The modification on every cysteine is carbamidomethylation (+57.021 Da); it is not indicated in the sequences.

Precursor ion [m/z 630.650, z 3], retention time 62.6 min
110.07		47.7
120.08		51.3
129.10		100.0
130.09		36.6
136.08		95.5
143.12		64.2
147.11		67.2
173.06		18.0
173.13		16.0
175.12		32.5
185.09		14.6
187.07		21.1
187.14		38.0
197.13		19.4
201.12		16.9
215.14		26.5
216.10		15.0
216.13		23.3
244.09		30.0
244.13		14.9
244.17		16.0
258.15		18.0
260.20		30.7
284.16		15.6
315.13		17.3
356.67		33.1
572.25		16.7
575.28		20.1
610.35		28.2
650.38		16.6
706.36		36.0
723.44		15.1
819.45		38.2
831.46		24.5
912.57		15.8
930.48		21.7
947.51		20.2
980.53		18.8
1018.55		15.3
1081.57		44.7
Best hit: QFGEQVQNQSQQLVEK, tentative, 60%
Explained peaks:
147.11	y1
831.46	y7
129.10	y1-H2O
130.09	y1-NH3
258.15	y2-H2O
706.36	y12-NH3^2
572.25	b5-H2O
315.13	internal GEQ
120.08	F immonium

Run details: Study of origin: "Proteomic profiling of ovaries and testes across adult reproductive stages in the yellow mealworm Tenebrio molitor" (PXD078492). Sample species: Tenebrio molitor. The enzyme used for digestion was trypsin. Spectra were recorded on Q Exactive HF using HCD fragmentation.